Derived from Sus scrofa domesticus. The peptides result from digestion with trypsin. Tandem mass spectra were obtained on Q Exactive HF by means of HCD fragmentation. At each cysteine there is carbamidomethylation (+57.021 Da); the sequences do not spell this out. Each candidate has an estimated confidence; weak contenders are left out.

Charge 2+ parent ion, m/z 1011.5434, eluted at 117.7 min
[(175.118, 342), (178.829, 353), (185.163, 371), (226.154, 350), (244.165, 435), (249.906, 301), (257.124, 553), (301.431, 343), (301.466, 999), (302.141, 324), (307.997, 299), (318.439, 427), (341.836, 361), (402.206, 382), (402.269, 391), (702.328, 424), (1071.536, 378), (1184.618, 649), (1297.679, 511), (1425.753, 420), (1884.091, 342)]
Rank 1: LVAGQQQILQQLAEEEPK
Match confidence: probable
Modifications: none; Monoisotopic mass: 2021.0793 Da; Bonds covered: 6 of 17; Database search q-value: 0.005; Residues the ladder does not order: L1-Q6, Q10-L12, A13-E16, P17-K18
Fragment assignments: 244.165 y2 +PK, 702.328 y6, 1071.536 y9 +QQL, 1184.618 y10 +L, 1297.679 y11 +I, 1425.753 y12 +Q, 226.154 y2-H2O, 185.163 a2, 257.124 internal AGQ